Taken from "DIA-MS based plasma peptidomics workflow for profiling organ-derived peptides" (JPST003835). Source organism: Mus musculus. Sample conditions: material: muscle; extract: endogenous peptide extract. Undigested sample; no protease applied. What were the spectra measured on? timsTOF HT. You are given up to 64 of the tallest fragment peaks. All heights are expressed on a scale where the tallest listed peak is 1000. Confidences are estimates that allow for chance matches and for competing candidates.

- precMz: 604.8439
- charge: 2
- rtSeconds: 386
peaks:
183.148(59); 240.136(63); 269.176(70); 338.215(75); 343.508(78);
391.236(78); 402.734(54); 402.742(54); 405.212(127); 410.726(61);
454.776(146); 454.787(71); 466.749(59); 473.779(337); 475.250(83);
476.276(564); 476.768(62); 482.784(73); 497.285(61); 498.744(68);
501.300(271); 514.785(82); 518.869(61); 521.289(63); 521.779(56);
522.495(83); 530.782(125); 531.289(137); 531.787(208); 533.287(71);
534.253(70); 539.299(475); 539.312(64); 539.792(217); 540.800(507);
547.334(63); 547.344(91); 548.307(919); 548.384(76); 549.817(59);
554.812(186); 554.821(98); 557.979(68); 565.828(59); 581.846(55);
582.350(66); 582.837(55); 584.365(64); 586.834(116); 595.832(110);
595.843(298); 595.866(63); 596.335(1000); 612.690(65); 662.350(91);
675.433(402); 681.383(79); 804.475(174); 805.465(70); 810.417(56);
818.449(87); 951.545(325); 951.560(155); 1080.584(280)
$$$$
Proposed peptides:
1. KEFEKRKML | 0.99
Modifications: none
Theoretical neutral mass: 1207.6747 Da
Error: -1.2 ppm
Cleavages seen: 8 of 8
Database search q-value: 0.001
From protein: Succinate--CoA ligase [ADP/GDP-forming] subunit alpha, mitochondrial (Suclg1, Q9WUM5)
Taxon: Mus musculus
What each peak is: 240.136 -> b2-H2O, 338.215 -> y5 2+, 391.236 -> y3, 402.742 -> y6 2+, 405.212 -> b3, 473.779 -> b7 2+, 476.276 -> y7 2+, 530.782 -> b8-NH3 2+, 531.787 -> y8-H2O 2+, 534.253 -> b4, 539.299 -> b8 2+, 540.800 -> y8 2+, 547.334 -> y4, 595.843 -> p-H2O 2+, 596.335 -> p-NH3 2+, 662.350 -> b5, 675.433 -> y5, 804.475 -> y6, 818.449 -> b6, 951.545 -> y7, 1080.584 -> y8